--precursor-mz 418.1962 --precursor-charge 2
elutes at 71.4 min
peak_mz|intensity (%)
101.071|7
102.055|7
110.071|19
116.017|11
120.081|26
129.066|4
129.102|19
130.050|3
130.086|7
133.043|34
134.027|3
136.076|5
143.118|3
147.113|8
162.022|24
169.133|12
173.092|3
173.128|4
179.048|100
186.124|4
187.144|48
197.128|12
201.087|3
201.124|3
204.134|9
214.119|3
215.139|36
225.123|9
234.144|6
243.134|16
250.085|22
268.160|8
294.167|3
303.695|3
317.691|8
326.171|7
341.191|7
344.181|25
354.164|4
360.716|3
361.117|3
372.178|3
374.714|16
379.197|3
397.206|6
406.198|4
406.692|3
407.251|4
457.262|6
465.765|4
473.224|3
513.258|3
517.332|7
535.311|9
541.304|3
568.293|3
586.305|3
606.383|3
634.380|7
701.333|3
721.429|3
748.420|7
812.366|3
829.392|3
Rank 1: TLEIEAC(cam)
Probability correct: 0.98
Modifications: carbamidomethylation on C7 | Molecular formula: C34H58N8O14S | Calculated mass: 834.3793 Da | Share of listed intensity explained: 53% | Bonds covered: 5 of 6 | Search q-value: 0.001 | Protein: Neurofilament light polypeptide (NEFL, P07196) | Location: 316-322 | Organism: Homo sapiens | Observed mass: 834.378 Da | Specificity: one end was not made by the enzyme | Order taken from the database: T1-L2
What each peak is:
y1+	179.048
a2+	187.144
b2+	215.139
immonium C(cam)	133.043
b3+	344.181
y2+	250.085
int(LE)	243.134
b2-H2O+	197.128
int(LE-H2O)	225.123
immonium E	102.055
b3-H2O+	326.171
b4+	457.262
int(EIE-H2O)	354.164
b5+	586.305
int(EIE)	372.178
int(EA)	201.087
int(EA-CO)	173.092
y3-H2O+	361.117
b5-H2O+	568.293

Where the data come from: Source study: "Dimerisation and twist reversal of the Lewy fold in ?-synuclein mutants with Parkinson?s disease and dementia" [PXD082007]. Source species: Homo sapiens. Conditions of this sample: material: brain; extract: sarkosyl-insoluble fraction; method: label-free LC-MS/MS, Q Exactive Plus. Protease used: trypsin. Fragment ions were generated by HCD.